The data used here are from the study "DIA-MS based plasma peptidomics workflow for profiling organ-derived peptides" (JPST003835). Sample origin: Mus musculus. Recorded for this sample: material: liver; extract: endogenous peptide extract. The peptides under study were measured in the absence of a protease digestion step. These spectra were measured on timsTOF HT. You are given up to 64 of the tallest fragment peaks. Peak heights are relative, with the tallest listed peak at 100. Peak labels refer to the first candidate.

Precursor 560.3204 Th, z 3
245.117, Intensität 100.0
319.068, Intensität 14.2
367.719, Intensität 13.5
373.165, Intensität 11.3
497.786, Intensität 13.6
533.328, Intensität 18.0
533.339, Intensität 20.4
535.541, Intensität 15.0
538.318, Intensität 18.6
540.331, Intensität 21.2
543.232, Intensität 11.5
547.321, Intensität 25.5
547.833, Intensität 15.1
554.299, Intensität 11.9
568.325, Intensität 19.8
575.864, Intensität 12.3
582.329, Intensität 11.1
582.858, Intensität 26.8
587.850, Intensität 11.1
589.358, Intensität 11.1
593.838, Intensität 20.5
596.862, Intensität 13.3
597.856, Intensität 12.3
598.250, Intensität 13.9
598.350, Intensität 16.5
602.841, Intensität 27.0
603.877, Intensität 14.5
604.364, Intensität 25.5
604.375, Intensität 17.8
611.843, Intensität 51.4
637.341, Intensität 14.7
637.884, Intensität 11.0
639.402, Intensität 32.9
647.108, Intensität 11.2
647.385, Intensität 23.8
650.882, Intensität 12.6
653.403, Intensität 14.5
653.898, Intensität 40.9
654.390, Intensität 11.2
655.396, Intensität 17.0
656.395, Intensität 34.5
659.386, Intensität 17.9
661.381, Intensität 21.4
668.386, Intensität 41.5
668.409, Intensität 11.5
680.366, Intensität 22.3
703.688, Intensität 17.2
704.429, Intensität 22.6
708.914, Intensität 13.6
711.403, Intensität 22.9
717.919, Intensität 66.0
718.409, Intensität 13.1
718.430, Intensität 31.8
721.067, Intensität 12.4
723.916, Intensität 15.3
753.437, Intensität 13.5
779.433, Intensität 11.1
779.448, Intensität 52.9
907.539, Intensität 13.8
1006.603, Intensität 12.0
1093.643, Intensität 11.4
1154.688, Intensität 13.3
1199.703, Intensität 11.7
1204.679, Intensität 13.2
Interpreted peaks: 245.117 y2+, 497.786 b9++, 538.318 b10-H2O++, 547.321 b10++, 653.403 b12++, 680.366 b6+, 708.914 b13-H2O++, 717.919 b13++, 779.448 b7+, 907.539 b8+, 1093.643 b10+, 1199.703 y11+
Candidate sequences:
* VHKDTVVKSVIVEPE [99%]
Mods: none; Elemental formula: C75H127N19O24; Explained intensity: 28%; Cleavages seen: 8 of 14; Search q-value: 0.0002; From protein: Pregnancy zone protein (Pzp, Q61838); Location: 906-920; Species: Mus musculus